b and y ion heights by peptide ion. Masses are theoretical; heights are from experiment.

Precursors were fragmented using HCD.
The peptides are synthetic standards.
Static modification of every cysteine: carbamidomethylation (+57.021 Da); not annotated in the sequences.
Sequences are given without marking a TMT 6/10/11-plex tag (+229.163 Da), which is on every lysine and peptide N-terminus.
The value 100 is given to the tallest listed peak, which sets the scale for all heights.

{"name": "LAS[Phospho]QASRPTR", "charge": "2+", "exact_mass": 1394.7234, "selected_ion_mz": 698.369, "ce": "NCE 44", "mz": [175.119, 276.167, 343.254, 373.219, 414.291, 512.263], "intensity": [62, 16, 100, 38, 54, 7], "assignment": ["y1", "y2", "b1", "y3", "b2", "b7++"]}

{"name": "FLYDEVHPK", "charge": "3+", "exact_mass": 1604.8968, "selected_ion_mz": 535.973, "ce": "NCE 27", "mz": [237.168, 305.697, 355.232, 376.276, 419.753, 473.328, 490.323, 567.295, 610.387, 615.340, 615.821, 653.386, 768.413, 897.456, 996.524], "intensity": [5, 25, 11, 4, 7, 100, 2, 34, 5, 1, 1, 2, 11, 22, 31], "assignment": ["y2++", "y3++", "y4++", "y1", "y5++", "y2", "b2", "b7++", "y3", "y8++", "b8++", "b3", "b4", "b5", "b6"]}

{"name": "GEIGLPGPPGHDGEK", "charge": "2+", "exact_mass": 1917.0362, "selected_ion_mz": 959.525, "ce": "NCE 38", "mz": [287.192, 376.276, 416.234, 484.754, 505.318, 529.318, 533.280, 561.791, 562.340, 586.340, 610.317, 677.367, 699.424, 796.477, 814.426, 853.498, 871.447, 968.500, 1065.553, 1122.574, 1219.627, 1241.684, 1356.711, 1389.732], "intensity": [5, 20, 43, 7, 3, 21, 24, 6, 52, 100, 13, 18, 52, 4, 9, 14, 9, 22, 26, 10, 39, 2, 3, 3], "assignment": ["b1", "y1", "b2", "y7++", "y2", "b3", "y8++", "y9++", "y3", "b4", "y10++", "y4", "b5", "b6", "y5", "b7", "y6", "y7", "y8", "y9", "y10", "b11", "b12", "y12"]}

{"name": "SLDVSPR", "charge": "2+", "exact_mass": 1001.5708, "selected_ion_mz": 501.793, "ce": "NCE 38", "mz": [175.119, 272.172, 317.202, 359.204, 430.286, 458.272, 545.313, 573.299, 644.382, 686.383, 731.414], "intensity": [37, 18, 13, 6, 10, 91, 100, 4, 24, 5, 33], "assignment": ["y1", "y2", "b1", "y3", "b2", "y4", "b3", "y5", "b4", "y6", "b5"]}

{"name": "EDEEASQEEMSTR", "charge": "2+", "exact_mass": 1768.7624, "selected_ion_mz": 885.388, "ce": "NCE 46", "mz": [175.119, 276.167, 359.213, 363.199, 474.240, 494.239, 603.282, 623.282, 732.325, 752.324, 803.362, 880.383, 890.394, 967.415, 1018.453, 1038.452, 1147.495, 1167.495, 1276.538, 1296.537, 1411.564], "intensity": [90, 19, 34, 13, 93, 35, 57, 22, 100, 6, 61, 6, 26, 6, 13, 16, 11, 9, 4, 9, 5], "assignment": ["y1", "y2", "b1", "y3", "b2", "y4", "b3", "y5", "b4", "y6", "b5", "y7", "b6", "y8", "b7", "y9", "b8", "y10", "b9", "y11", "y12"]}